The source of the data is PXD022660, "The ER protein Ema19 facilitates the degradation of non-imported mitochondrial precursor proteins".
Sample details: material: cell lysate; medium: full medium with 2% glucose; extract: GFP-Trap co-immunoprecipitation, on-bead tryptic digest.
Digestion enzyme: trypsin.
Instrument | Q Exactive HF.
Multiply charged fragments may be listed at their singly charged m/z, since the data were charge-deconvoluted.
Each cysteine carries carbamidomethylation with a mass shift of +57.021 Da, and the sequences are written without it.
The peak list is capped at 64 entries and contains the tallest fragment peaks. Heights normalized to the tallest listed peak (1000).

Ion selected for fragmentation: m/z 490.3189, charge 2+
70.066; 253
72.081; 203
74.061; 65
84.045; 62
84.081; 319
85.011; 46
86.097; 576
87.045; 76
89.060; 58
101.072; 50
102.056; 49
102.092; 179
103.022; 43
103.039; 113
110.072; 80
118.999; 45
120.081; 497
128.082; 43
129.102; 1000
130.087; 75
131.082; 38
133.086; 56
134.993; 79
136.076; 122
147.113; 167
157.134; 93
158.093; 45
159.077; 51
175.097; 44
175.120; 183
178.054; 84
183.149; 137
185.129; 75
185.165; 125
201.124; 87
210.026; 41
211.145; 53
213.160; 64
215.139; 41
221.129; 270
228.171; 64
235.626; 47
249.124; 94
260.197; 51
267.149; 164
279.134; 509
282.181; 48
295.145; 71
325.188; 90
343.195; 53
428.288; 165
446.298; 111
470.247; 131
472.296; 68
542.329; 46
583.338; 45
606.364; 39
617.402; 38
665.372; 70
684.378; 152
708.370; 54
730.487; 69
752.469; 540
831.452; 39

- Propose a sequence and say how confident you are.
  KVPLNPLAK (99%)

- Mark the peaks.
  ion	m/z
P immonium	70.066
V immonium	72.081
K-17 immonium	84.081
L/I immonium	86.097
y1-18	129.102
y1-17	130.087
y1	147.113
y2-17	201.124
b2-17	211.145
b2	228.171
int. PLA	282.181
int. PLN	325.188
y4	428.288
y5	542.329
int. PLNPLA	606.364
y7	752.469

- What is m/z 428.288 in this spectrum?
  m/z 428.288 is assigned as y4, that is, the last 4 residues (PLAK), charge 1+.

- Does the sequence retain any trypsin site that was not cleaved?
  Missed sites: 1, after K1.

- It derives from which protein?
  Uncharacterized protein YNL050C (YNL050C, P53952, Saccharomyces cerevisiae), residues 252 to 260.